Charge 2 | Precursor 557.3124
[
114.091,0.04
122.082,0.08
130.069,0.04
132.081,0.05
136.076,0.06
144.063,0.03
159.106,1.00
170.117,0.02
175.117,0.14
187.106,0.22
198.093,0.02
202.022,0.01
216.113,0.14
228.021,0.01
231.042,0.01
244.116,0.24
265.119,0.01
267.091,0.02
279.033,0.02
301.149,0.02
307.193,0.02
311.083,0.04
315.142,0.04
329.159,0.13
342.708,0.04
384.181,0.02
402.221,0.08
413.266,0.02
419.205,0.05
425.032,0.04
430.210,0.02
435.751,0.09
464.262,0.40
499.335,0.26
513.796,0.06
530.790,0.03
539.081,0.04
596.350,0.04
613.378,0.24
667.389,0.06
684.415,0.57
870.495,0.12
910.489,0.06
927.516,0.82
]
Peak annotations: y1 (175.117); b2 (187.106); y5^2+ (307.193); y6^2+ (342.708); b4 (430.210); y7^2+ (435.751); y8^2+ (464.262); y4 (499.335); y9^2+ (513.796); y5-17 (596.350); y5 (613.378); y6-17 (667.389); y6 (684.415); y7 (870.495); y8-17 (910.489); y8 (927.516)
Sequence: SVGWANPVKR
ID confidence: near certain, 99%
Modified residues: none; Calculated monoisotopic mass: 1112.6091 Da; Precursor mass error: +1.1 ppm; Matched intensity: 58%; Bonds covered: 7 of 9; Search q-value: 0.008; Peptide ends: one end was not made by the enzyme; Order not fixed by the main ion series: P7-K9

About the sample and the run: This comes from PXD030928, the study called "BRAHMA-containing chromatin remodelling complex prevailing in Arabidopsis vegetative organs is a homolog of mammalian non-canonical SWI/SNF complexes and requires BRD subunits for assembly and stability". Taxon: Arabidopsis thaliana. Recorded for this sample: strain: Col-0; extract: GFP-Trap immunoprecipitate, on-bead tryptic digest. Proteolysis: trypsin. The spectra were recorded on Orbitrap Exploris 480.